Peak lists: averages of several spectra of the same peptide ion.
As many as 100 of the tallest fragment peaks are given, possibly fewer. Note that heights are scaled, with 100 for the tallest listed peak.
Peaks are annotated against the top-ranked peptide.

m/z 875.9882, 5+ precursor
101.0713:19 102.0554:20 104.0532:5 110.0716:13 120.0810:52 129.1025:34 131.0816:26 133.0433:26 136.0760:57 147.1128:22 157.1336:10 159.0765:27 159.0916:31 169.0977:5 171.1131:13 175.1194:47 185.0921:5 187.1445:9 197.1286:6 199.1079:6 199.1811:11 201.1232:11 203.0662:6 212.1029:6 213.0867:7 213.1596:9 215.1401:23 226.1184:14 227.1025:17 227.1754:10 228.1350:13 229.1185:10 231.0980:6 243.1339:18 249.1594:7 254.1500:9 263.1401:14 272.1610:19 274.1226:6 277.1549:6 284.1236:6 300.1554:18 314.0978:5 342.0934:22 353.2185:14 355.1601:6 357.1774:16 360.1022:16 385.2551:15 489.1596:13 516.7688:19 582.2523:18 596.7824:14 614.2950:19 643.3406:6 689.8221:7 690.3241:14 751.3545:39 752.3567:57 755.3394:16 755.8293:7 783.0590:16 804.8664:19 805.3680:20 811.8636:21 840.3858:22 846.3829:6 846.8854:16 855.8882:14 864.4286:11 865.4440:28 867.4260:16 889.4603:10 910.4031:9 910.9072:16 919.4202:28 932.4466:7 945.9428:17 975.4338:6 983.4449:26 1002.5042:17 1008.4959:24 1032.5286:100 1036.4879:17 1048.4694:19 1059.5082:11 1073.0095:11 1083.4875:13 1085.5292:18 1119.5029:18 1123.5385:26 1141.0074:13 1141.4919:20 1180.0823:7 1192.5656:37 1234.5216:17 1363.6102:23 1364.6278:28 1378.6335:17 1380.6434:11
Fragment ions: 1032.5286 (y8); 136.0760 (immonium Y); 120.0810 (immonium F); 175.1194 (y1); 751.3545 (y5); 1192.5656 (y9); 159.0916 (immonium W); 133.0433 (immonium C(cam)); 840.3858 (y13++); 102.0554 (immonium E); 805.3680 (y12++ iso1); 1141.4919 (b20++); 101.0713 (immonium Q); 1048.4694 (b18++); 516.7688 (y8++); 614.2950 (y4); 804.8664 (y12++); 243.1339 (y3++); 1378.6335 (y10); 910.9072 (b16-H2O++); 855.8882 (b15++); 596.7824 (y9++); 110.0716 (immonium H); 1141.0074 (y19++); 864.4286 (y6); 689.8221 (y10++); 755.8293 (b13++); 932.4466 (y15++); 975.4338 (b17-NH3++); 203.0662 (b2); 314.0978 (b3-H2O); 104.0532 (immonium M)
Shortlist:
  DSEGN(deam)PTMKPHWEISQQEADAC(cam)LAATEWC(cam)PAIHEYFR | 85%
  something unlisted | 15%
PTMs: deamidation on N5, carbamidomethylation on C22 and carbamidomethylation on C29
Calculated monoisotopic mass: 4374.9045 Da
Explained intensity: 41%
Stretches of unproven order: D1-S2, E3-E13, I14-S15, Q16-E18, A19-D20, A21-C22, L23-A24, T26-E27, P30-A31, Y35-F36

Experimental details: Organism(s): Escherichia coli. Fragment ions were generated by HCD.